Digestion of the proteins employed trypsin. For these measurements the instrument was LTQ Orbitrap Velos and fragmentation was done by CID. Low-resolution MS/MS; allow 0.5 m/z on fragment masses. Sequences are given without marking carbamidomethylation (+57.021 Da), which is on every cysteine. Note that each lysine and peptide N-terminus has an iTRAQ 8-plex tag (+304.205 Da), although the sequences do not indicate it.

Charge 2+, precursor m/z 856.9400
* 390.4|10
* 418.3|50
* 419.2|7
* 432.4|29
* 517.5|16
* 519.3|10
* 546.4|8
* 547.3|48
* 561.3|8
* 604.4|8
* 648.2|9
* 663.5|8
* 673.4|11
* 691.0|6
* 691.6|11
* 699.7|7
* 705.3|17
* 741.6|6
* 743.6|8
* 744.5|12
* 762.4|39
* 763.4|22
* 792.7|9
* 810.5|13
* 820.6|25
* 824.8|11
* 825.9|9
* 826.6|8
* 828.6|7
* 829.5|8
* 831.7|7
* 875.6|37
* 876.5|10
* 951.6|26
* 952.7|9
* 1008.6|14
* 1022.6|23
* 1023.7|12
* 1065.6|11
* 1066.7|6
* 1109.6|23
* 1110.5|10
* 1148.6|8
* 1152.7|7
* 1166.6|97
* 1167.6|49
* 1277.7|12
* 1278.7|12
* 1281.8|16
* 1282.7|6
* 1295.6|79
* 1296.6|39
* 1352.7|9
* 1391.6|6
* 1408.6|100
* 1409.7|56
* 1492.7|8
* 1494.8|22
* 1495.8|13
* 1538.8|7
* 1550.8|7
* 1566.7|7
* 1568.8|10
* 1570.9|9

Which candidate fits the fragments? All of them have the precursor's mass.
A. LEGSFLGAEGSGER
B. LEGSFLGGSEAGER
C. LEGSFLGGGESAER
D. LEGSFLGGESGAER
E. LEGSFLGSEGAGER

Choose B, LEGSFLGGSEAGER. Matched b and y ions stand at 17 for A, 22 for B, 17 for C, 20 for D and 19 for E.

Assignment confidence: very strong, 99%
Peak annotations:
390.4	a1+
418.3	b1+
419.2	b1+ isotope
432.4	y4+
519.3	a2+
546.4	y11-H2O++
547.3	b2+
561.3	y5+
604.4	b3+
648.2	y6+ or y13++
663.5	a4+
673.4	b4-H2O+
691.6	b4+
705.3	y7+
762.4	y8+
763.4	y8+ isotope
810.5	a5+
820.6	b5-H2O+
875.6	y9+
876.5	y9+ isotope
951.6	b6+
952.7	b6+ isotope
1008.6	b7+
1022.6	y10+
1023.7	y10+ isotope
1065.6	b8+
1066.7	b8+ isotope
1109.6	y11+
1110.5	y11+ isotope
1148.6	y12-H2O+
1152.7	b9+
1166.6	y12+
1167.6	y12+ isotope
1277.7	y13-H2O+
1278.7	y13-NH3+
1281.8	b10+
1282.7	b10+ isotope
1295.6	y13+
1296.6	y13+ isotope
1352.7	b11+
1391.6	b12-H2O+
1538.8	b13+